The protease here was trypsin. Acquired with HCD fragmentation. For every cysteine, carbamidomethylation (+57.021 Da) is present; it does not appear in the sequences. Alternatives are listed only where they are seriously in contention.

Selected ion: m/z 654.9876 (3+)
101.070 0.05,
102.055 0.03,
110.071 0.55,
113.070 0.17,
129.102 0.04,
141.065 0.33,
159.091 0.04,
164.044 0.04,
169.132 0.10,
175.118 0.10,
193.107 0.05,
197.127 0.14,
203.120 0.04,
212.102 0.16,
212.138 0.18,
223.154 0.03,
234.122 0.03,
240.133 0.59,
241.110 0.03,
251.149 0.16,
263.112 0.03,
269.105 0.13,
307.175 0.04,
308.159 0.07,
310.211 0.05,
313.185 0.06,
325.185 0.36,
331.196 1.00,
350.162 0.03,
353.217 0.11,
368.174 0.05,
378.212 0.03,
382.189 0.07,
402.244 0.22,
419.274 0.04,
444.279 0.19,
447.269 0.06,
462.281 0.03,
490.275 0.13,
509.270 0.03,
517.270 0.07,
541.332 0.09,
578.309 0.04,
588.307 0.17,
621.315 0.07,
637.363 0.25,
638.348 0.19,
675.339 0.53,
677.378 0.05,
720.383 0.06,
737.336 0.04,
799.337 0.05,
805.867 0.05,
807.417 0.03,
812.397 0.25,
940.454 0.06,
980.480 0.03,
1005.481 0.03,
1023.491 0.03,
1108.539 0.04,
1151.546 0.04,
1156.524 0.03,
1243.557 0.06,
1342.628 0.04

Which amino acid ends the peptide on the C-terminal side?
R, arginine.

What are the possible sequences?
1) (carb)-PVLHMVSSEQHSADLNR (firm)

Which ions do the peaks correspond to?
101.07,immonium Q
102.06,immonium E
110.07,immonium H
113.07,a1
141.07,b1
175.12,y1
212.14,a2
223.15,int LH-CO
240.13,b2
241.11,int HM-CO
251.15,int LH
269.11,int HM
353.22,b3
368.17,int HMV
382.19,int LHM
402.24,y3
462.28,a4
490.28,b4
517.27,y4
588.31,y5
621.32,b5
675.34,y6
720.38,b6
737.34,y13(2+)
805.87,y14(2+)
807.42,b7
812.40,y7
940.45,y8
1005.48,b9-H2O
1023.49,b9
1151.55,b10
1156.52,y10
1243.56,y11
1342.63,y12

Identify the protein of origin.
Tyrosine-protein phosphatase non-receptor type 12 (PTPN12, Q05209), residues 391 to 407.

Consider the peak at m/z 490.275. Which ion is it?
That peak, m/z 490.275, is b4: the first 4 residues (PVLH), charge 1+.